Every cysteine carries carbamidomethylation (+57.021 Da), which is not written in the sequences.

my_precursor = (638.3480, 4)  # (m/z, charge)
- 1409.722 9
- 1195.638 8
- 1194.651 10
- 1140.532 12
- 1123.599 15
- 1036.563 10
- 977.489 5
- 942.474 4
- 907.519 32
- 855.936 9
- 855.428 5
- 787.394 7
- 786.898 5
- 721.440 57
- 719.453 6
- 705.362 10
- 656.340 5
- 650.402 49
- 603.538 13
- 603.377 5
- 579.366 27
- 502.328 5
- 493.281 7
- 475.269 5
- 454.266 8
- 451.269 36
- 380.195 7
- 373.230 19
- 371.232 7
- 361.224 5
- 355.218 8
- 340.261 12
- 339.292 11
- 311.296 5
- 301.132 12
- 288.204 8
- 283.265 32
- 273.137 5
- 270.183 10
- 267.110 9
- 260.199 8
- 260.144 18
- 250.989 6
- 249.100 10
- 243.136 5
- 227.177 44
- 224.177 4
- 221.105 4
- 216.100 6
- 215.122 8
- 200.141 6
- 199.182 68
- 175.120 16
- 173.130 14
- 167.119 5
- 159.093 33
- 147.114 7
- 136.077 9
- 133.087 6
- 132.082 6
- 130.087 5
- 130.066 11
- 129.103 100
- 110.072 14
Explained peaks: y1+ (175.120); y2+ (288.204); y3+ (451.269); y4+ (579.366); y5+ (650.402); y6+ (721.440); y6++ (361.224); y7+ (907.519); y7++ (454.266); y8+ (1036.563); y9+ (1123.599); y12+ (1409.722); y12++ (705.362); y13++ (786.898); y14++ (855.428); b2+ (260.144); b3+ (373.230); b3-H2O+ (355.218); b16-NH3++ (942.474); internal LI-CO (199.182); internal AK (200.141); internal SQ (216.100); internal LI (227.177); internal LE (243.136); internal EH-H2O (249.100); internal EH (267.110); internal HY-CO (273.137); internal HY (301.132); internal LII (340.261); internal LEH (380.195); internal ILEH (493.281); Imm-H (110.072); Imm-Y (136.077); Imm-W (159.093); y13++ isotope (787.394); y14++ isotope (855.936)
Proposed peptide: MKLIILEHYSQASEWAAKYIR (almost certain)
Formula: C118H184N30O31S
Theoretical neutral mass: 2549.3465 Da
Precursor error: +6.4 ppm
Protein: Glucosamine-6-phosphate deaminase 1 (GNPDA1, P46926)
Position in protein: 1-21
Measured neutral mass: 2549.363 Da
Residues whose order the peaks leave open: M1-K2, I4-E7, S10-A12

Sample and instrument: The specimen is from Homo sapiens. Proteolysis was carried out with trypsin. MS/MS fragmentation: HCD.